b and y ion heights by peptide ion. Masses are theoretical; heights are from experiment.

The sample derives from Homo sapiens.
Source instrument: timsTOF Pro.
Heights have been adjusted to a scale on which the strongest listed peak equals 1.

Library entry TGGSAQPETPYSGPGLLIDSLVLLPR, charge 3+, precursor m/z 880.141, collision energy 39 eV
374.167 / 0.47 b5+
385.256 / 0.44 y3+
498.340 / 0.52 y4+
502.226 / 1.00 b6+
597.408 / 0.65 y5+
599.278 / 0.30 b7+
710.492 / 0.49 y6+
728.321 / 0.31 b8+
731.953 / 0.19 y14++
775.469 / 0.35 y15++
797.524 / 0.25 y7+
829.369 / 0.42 b9+
905.527 / 0.33 y17++
912.551 / 0.29 y8+
956.051 / 0.26 y18++
1025.635 / 0.55 y9+
1069.099 / 0.63 y20++
1138.719 / 0.24 y10+
1168.647 / 0.16 y22++
1176.517 / 0.50 b12+
1233.538 / 0.18 b13+
1387.612 / 0.28 b15+
1500.697 / 0.27 b16+

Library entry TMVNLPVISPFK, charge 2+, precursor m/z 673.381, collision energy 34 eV
294.181 / 0.54 y2+
332.164 / 0.49 b3+
391.234 / 1.00 y3+
446.207 / 0.39 b4+
478.266 / 0.57 y4+
559.291 / 0.48 b5+
591.350 / 0.44 y5+
787.471 / 0.65 y7+
900.555 / 0.29 y8+
955.528 / 0.53 b9+
1014.598 / 0.41 y9+
1113.667 / 0.35 y10+

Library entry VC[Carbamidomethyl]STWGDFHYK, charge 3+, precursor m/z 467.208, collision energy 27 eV
297.655 / 0.59 y4++
594.303 / 0.50 y4+
709.330 / 0.39 y5+
766.352 / 1.00 y6+
952.431 / 0.53 y7+
1053.479 / 0.14 y8+

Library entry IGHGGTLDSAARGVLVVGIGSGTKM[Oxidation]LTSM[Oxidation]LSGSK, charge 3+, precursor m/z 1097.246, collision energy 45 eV
365.193 / 0.14 b4+
422.215 / 0.20 b5+
638.318 / 0.15 y6+
815.413 / 1.00 y16++
1038.563 / 0.08 b23++
1086.517 / 0.17 y10+
1456.770 / 0.09 b30++
1660.913 / 0.11 b18+

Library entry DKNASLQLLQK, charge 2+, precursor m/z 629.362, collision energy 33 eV
275.171 / 0.55 y2+
358.172 / 0.37 b3+
388.255 / 1.00 y3+
429.209 / 0.41 b4+
629.325 / 0.39 b6+
629.398 / 0.25 y5+
742.482 / 0.36 y6+
757.384 / 0.34 b7+
829.514 / 0.44 y7+
870.468 / 0.31 b8+
900.551 / 0.37 y8+
1014.594 / 0.14 y9+

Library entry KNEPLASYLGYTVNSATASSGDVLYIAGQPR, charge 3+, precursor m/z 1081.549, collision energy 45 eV
372.188 / 0.42 b3+
400.230 / 0.85 y3+
457.252 / 0.76 y4+
528.289 / 0.62 y5+
641.373 / 0.87 y6+
653.362 / 0.99 b6+
669.340 / 1.00 b12++
740.394 / 0.51 b7+
804.436 / 0.46 y7+
819.412 / 0.82 b15++
854.931 / 0.26 b16++
903.457 / 0.35 b8+
905.455 / 0.88 b17++
917.520 / 0.59 y8+
984.489 / 0.85 b19++
1016.541 / 0.31 b9+
1016.589 / 0.30 y9+
1073.563 / 0.53 b10+
1114.029 / 0.63 b22++
1114.053 / 0.42 y22++
1163.563 / 0.50 b23++
1188.637 / 0.44 y11+
1220.106 / 0.77 b24++
1236.626 / 0.28 b11+
1275.669 / 0.41 y12+
1301.637 / 0.42 b25++
1337.674 / 0.49 b12+
1358.179 / 0.65 b26++
1362.701 / 0.51 y13+
1433.738 / 0.35 y14+
1436.742 / 0.08 b13+
1534.764 / 0.20 b30++
1534.786 / 0.44 y15+

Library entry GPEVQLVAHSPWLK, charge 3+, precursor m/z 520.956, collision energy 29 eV
383.193 / 1.00 b4+
446.276 / 0.85 y3+
469.266 / 0.75 y8++
543.329 / 1.00 y4+
624.335 / 0.42 b6+
630.361 / 0.62 y5+
639.372 / 0.80 y11++
703.893 / 0.68 y12++
723.404 / 0.46 b7+
838.457 / 0.49 y7+
937.525 / 0.82 y8+
1178.668 / 0.08 y10+

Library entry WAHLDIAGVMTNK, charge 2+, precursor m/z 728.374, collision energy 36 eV
261.156 / 0.74 y2+
362.203 / 0.40 y3+
395.183 / 0.33 b3+
493.244 / 1.00 y4+
508.267 / 0.52 b4+
592.312 / 0.85 y5+
623.294 / 0.32 b5+
649.334 / 0.75 y6+
720.371 / 0.78 y7+
736.378 / 0.28 b6+
807.415 / 0.45 b7+
833.455 / 0.38 y8+
864.436 / 0.33 b8+
948.482 / 0.41 y9+
963.505 / 0.70 b9+
1061.566 / 0.43 y10+
1198.625 / 0.57 y11+

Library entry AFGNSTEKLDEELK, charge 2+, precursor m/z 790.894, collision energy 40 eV
260.197 / 1.00 y2+
633.309 / 0.74 y5+
707.299 / 0.70 b7+
746.393 / 0.76 y6+
835.394 / 0.36 b8+
874.488 / 0.47 y7+
1003.531 / 0.58 y8+
1063.505 / 0.51 b10+
1104.578 / 0.64 y9+
1191.610 / 0.82 y10+

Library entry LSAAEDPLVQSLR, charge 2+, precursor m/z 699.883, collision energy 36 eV
272.160 / 0.23 b3+
343.198 / 0.28 b4+
375.235 / 0.22 y3+
472.240 / 0.29 b5+
503.294 / 0.50 y4+
587.267 / 0.16 b6+
602.362 / 0.30 y5+
715.446 / 0.30 y6+
797.404 / 0.09 b8+
812.499 / 0.83 y7+
927.526 / 1.00 y8+
1024.531 / 0.19 b10+
1056.568 / 0.30 y9+
1127.605 / 0.46 y10+
1198.643 / 0.13 y11+
1285.675 / 0.33 y12+

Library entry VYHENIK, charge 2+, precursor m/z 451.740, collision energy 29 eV
260.197 / 0.43 y2+
374.240 / 0.71 y3+
400.198 / 1.00 b3+
503.282 / 0.80 y4+
640.341 / 0.93 y5+
756.367 / 0.48 b6+
803.405 / 0.66 y6+

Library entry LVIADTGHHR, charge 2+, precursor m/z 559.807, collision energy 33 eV
213.160 / 0.88 b2+
506.258 / 0.47 y4+
607.306 / 0.71 y5+
722.333 / 0.33 y6+
793.370 / 1.00 y7+
906.454 / 0.86 y8+
1005.522 / 0.21 y9+

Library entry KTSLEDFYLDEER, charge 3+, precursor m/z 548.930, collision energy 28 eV
304.162 / 0.57 y2+
433.204 / 0.49 y3+
548.231 / 0.90 y4+
559.309 / 0.30 b5+
661.315 / 1.00 y5+
674.336 / 0.42 b6+
821.404 / 0.33 b7+
824.378 / 0.28 y6+
971.447 / 0.22 y7+
984.467 / 0.55 b8+
1086.474 / 0.20 y8+

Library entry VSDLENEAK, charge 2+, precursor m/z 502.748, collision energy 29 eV
347.193 / 0.65 y3+
461.235 / 0.47 y4+
590.278 / 0.59 y5+
703.362 / 0.68 y6+
818.389 / 1.00 y7+
905.421 / 0.81 y8+